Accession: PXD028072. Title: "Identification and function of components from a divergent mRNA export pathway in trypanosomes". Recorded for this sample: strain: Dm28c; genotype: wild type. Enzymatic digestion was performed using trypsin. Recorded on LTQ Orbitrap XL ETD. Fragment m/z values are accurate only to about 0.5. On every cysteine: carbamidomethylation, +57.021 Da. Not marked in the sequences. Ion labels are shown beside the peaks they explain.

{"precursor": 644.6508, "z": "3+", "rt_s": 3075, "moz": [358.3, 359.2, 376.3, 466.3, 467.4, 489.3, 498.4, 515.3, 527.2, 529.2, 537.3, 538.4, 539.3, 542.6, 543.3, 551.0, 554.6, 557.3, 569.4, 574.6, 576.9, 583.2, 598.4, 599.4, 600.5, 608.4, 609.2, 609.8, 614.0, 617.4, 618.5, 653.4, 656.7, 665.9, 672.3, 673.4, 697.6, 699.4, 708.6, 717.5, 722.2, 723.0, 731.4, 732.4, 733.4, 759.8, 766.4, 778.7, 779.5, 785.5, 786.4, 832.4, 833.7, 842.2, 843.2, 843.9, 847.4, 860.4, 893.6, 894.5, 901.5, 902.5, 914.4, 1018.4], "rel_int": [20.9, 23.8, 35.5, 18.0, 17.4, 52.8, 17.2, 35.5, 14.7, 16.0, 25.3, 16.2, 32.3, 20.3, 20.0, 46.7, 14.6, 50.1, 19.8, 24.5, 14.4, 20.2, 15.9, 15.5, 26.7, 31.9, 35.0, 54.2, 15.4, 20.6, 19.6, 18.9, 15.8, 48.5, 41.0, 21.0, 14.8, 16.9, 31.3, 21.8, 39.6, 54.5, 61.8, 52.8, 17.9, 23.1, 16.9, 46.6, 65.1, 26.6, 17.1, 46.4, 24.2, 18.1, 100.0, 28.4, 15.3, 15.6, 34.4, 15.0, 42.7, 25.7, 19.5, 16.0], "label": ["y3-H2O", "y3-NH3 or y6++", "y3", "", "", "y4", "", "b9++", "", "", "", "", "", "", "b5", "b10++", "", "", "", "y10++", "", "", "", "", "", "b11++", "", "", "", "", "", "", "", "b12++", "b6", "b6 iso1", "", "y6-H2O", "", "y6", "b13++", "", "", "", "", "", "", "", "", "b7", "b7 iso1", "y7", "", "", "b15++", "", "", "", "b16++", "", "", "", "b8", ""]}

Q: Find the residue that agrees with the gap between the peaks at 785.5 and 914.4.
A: The interval measures 128.9 and matches glutamate (E), residue mass 129.0.

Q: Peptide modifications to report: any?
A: The answer is no.

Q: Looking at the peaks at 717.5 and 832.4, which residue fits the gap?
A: Gap 114.9: aspartate (D), residue mass 115.0.

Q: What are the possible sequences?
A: RGPTMELEDADDILQTK
Est. probability: 99%

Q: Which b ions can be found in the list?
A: b5, b6, b7, b8, b9, b10, b11, b12, b13, b15 and b16.

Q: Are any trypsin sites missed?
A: 1 altogether: after R1.

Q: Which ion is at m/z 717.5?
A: m/z 717.5 is identified as y6, representing the last 6 residues (DILQTK), charge 1+.